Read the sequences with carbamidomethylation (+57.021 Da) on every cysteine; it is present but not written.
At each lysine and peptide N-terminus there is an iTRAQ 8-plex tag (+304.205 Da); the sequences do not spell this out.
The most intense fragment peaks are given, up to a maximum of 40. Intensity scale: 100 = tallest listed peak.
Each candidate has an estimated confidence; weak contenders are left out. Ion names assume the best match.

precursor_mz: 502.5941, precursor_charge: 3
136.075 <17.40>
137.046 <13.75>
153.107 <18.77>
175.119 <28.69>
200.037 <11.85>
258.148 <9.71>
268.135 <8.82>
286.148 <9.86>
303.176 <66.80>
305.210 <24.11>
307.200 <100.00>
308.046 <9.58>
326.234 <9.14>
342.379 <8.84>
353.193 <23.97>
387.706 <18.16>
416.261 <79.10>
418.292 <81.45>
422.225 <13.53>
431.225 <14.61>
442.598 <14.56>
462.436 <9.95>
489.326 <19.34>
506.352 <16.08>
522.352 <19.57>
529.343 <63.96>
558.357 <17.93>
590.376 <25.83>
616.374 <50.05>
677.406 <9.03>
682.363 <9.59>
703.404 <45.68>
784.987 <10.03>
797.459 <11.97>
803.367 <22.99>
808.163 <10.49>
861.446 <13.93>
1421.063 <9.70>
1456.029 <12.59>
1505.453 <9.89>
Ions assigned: 175.119 -> y(1); 303.176 -> y(3); 416.261 -> y(4); 529.343 -> y(5); 616.374 -> y(6); 703.404 -> y(7); 418.292 -> b(1); 489.326 -> b(2); 803.367 -> b(4); 286.148 -> y(3)-NH3; 558.357 -> b(3)-H3PO4; 305.210 -> tag ion
Candidates: {"IAS[Phospho]M[Oxidation]SSLLGAR": "near certain"}
Mods: phosphorylation on S3 and oxidation on M4; Elemental formula: C53[13C]7H109N17[15N]O22PS; Precursor error: -1.5 ppm; Explained intensity: 53%; Bond coverage: 8 of 10

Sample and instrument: The origin of the sample is Phaeodactylum tricornutum. Recorded for this sample: material: cells; fraction: fraction 2. The instrument was LTQ Orbitrap Velos.